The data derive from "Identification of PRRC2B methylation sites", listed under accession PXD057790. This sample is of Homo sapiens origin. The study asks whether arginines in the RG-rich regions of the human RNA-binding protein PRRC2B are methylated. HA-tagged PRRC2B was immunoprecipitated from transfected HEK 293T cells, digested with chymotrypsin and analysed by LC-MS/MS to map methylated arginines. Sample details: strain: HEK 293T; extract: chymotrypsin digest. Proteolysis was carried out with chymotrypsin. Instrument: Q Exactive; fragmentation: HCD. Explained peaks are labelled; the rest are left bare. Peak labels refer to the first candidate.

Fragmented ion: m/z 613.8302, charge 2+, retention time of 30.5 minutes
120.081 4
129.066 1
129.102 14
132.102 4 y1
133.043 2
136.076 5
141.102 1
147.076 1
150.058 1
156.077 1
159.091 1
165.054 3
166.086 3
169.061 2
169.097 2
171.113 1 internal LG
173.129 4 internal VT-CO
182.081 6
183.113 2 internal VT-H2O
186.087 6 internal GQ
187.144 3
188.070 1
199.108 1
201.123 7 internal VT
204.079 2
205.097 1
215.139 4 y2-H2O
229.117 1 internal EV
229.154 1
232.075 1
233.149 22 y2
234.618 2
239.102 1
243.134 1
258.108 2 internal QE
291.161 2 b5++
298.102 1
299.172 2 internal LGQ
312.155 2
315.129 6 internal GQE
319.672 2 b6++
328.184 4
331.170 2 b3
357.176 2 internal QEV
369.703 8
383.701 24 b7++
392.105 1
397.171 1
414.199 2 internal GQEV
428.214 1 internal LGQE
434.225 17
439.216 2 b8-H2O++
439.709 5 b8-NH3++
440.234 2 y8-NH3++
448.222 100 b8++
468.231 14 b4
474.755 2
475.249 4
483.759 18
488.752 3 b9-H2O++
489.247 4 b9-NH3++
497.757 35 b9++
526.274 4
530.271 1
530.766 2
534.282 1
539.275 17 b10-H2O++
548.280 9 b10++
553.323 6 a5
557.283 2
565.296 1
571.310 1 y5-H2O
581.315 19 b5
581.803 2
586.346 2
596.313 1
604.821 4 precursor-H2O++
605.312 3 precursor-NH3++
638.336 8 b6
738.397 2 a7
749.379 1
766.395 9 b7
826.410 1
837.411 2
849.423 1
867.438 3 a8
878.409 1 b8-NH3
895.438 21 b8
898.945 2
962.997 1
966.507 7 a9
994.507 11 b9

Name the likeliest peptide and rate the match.
RSSHLGQEVTL, very high, 99%

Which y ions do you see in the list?
y1 and y2.